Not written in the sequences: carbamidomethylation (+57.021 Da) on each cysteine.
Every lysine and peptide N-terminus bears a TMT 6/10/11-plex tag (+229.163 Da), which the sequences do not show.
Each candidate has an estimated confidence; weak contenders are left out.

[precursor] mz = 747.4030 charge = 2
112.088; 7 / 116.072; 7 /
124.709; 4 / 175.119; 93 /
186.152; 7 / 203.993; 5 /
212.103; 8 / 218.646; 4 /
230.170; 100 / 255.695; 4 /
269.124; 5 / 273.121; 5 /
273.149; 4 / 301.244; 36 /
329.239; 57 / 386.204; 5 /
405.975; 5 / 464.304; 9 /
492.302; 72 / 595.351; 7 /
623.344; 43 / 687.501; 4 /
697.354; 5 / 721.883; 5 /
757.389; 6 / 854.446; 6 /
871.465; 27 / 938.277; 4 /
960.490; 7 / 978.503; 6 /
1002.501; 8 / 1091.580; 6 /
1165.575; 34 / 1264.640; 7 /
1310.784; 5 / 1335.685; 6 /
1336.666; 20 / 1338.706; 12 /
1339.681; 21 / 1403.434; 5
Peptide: VYMPNGSLLDR - secure, 99%
PTMs: only the fixed ones; Molecular formula: C63[13C]4H109N16[15N]O19S; Monoisotopic mass: 1492.7911 Da; Precursor error: +0.2 ppm; Explained intensity: 80%; Bonds covered: 6 of 10; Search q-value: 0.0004; Source protein: Interleukin-1 receptor-associated kinase 4 (IRAK4, Q9NWZ3); Location: 263-273; Protein's organism: Homo sapiens; Measured neutral mass: 1492.791 Da; Termini: one end was not made by the enzyme
Fragment matches:
* 112.088 = immonium R-NH3
* 175.119 = y(1)+
* 212.103 = PN internal
* 230.170 = cleaved tag
* 269.124 = PNG internal
* 273.121 = y(2)-NH3+
* 301.244 = a(1)+
* 329.239 = b(1)+
* 386.204 = y(3)-NH3+
* 464.304 = a(2)+
* 492.302 = b(2)+
* 595.351 = a(3)+
* 623.344 = b(3)+
* 757.389 = y(7)-NH3+
* 854.446 = y(8)-NH3+
* 871.465 = y(8)+
* 960.490 = b(7)-H2O+
* 978.503 = b(7)+
* 1002.501 = y(9)+
* 1091.580 = b(8)+
* 1165.575 = y(10)+

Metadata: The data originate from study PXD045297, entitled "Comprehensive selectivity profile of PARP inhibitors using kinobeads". The sample analysed here came from Homo sapiens. The sample: material: lysate mix of HEK293, K-562, HepG2 cells and placenta; method: kinobeads pull-down, TMT labelled. Digest: trypsin.